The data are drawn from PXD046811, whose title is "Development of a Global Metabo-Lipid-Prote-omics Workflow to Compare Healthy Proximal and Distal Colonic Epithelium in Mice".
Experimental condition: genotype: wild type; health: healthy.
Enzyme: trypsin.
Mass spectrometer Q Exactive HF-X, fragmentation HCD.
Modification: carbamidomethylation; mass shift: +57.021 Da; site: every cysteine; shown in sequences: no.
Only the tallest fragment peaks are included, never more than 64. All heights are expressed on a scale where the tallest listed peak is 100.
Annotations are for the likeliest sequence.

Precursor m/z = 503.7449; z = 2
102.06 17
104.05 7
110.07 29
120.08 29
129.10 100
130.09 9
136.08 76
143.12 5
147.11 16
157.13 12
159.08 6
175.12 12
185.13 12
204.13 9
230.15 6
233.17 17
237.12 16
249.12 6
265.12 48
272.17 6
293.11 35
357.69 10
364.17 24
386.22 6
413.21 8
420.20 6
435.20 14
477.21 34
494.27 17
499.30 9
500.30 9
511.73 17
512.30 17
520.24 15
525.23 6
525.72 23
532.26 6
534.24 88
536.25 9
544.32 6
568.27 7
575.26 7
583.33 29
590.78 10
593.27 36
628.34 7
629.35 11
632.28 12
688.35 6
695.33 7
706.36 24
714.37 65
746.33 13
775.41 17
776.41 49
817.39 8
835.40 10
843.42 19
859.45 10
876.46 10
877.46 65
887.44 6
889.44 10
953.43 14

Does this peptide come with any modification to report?
No, there is none to report.

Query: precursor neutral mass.
That works out to 1005.475 Da: (m/z − 1.00728) × 2.

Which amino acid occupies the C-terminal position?
Arginine (R).

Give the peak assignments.
* 102.06 = Imm-E
* 104.05 = Imm-M
* 110.07 = Imm-H
* 136.08 = Imm-Y
* 175.12 = y1
* 265.12 = a2
* 293.11 = b2
* 357.69 = y6²⁺
* 413.21 = y7-H2O²⁺
* 512.30 = y4
* 583.33 = y5
* 714.37 = y6
* 843.42 = y7

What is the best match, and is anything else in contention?
YEMASHLR, probability 99%

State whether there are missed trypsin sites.
None were missed.

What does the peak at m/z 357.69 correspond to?
The signal at m/z 357.69 corresponds to y6²⁺, namely the last 6 residues (MASHLR), charge 2+.

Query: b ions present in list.
b2.

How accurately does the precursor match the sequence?
With a calculated m/z of 503.7424, the error comes to +5.0 ppm.